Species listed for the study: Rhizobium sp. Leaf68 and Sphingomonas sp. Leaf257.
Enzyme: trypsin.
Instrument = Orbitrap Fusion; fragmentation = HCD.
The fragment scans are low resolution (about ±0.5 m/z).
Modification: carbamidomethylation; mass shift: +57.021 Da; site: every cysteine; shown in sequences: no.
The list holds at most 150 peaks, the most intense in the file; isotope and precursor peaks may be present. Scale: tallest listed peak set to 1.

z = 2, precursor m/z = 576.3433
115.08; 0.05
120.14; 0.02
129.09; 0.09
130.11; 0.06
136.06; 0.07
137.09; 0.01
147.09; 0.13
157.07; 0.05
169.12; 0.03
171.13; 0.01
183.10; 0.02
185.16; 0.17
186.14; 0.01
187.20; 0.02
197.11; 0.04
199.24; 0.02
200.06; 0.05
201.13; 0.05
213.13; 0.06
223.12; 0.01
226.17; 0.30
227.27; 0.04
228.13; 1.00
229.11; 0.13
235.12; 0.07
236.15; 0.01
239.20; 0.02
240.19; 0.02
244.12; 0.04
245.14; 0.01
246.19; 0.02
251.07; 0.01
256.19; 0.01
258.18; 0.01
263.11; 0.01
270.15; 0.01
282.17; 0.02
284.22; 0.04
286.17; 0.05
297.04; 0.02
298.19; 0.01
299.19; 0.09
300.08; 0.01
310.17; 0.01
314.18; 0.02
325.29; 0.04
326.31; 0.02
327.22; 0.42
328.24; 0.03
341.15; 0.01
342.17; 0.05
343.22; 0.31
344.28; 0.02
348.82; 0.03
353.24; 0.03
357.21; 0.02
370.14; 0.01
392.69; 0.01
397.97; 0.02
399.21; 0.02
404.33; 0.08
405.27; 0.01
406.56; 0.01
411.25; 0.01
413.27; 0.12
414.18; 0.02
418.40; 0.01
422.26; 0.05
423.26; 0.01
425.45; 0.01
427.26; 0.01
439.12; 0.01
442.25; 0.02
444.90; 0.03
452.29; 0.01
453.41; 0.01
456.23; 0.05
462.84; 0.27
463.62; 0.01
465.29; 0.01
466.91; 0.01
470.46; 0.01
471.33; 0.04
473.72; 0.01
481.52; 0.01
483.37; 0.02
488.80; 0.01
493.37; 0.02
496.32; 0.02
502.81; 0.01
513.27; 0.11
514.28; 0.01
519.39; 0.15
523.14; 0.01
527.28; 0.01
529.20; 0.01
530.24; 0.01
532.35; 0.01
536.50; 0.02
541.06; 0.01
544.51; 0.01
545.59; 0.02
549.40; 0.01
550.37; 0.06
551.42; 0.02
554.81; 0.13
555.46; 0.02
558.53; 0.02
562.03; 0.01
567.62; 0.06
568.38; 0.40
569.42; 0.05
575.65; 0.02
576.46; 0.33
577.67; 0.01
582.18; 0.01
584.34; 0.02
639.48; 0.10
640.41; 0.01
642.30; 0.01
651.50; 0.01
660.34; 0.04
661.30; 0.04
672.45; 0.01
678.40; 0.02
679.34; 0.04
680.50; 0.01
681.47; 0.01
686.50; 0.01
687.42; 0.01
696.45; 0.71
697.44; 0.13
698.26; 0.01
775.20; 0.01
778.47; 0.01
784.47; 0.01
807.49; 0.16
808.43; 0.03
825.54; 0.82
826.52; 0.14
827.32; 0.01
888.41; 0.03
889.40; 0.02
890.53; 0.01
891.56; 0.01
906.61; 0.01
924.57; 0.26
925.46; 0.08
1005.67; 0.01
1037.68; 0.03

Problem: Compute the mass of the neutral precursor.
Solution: Neutral mass = 2 × (m/z − 1.00728) = 1150.672 Da.

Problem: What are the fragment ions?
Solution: b1 = 115.08, y1-H2O = 129.09, y1 = 147.09, a2 = 200.06, b2 = 228.13, y2 = 246.19, a3 = 299.19, y3-H2O = 325.29, b3 = 327.22, y3 = 343.22, y7^2 = 348.82, y8^2 = 413.27, b4 = 456.23, y9^2 = 462.84, y4 = 471.33, b5 = 513.27, b5 iso1 = 514.28, y10^2 = 519.39, y5-H2O = 550.37, y5-H2O iso1 = 551.42, y5 = 568.38, y5 iso1 = 569.42, y6 = 639.48, y6 iso1 = 640.41, y7-H2O = 678.40, y7-NH3 = 679.34, y7-NH3 iso1 = 680.50, y7 = 696.45, y7 iso1 = 697.44, y8-H2O = 807.49, y8 = 825.54, y8 iso1 = 826.52, b9-H2O = 888.41, y9 = 924.57, y9 iso1 = 925.46, y10 = 1037.68

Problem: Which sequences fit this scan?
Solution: [+43.0058]-ALVEGAPKPVK, fairly high

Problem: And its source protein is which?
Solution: Large ribosomal subunit protein bL12 (rplL, A0A147J0E5, Sphingomonas sanguinis), residues 89 to 99.

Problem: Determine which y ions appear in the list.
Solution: y1, y2, y3, y4, y5, y6, y7, y8, y9 and y10.

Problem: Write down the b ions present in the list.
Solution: b1, b2, b3, b4 and b5.